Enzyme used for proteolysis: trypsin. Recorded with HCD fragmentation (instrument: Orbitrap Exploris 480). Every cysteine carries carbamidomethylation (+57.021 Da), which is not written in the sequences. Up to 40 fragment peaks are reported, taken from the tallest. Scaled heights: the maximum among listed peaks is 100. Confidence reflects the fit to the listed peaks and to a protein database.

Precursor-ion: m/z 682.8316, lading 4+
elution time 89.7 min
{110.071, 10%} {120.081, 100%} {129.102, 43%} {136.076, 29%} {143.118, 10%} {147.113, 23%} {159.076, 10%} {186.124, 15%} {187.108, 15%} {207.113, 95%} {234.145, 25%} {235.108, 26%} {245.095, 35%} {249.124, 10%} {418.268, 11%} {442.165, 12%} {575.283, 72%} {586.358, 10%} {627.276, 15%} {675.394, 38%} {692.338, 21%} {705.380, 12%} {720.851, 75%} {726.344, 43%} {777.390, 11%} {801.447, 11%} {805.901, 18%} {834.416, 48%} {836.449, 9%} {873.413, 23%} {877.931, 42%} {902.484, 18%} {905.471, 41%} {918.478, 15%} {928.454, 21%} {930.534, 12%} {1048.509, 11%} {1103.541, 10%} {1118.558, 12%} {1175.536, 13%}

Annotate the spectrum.
y1: 147.11
y2: 234.15
y4: 418.27
y7: 705.38
y10: 1048.51
y13^2: 692.34
y14^2: 720.85
y15^2: 777.39
y16^2: 805.90
y17^2: 834.42
y18^2: 877.93
y19^2: 928.45
b2: 186.12
b5: 627.28
b6: 726.34
b7: 873.41
b11: 1175.54
y1-H2O: 129.10
int(FT): 249.12
Imm-H: 110.07
Imm-F: 120.08
Imm-Y: 136.08

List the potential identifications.
GKYDYVFTSGGIGPTHDDITADAISK (99%)

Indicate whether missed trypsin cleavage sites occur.
The sequence shows 1: after K2.

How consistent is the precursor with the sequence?
The error is -2.0 ppm, given a calculated m/z of 682.8330.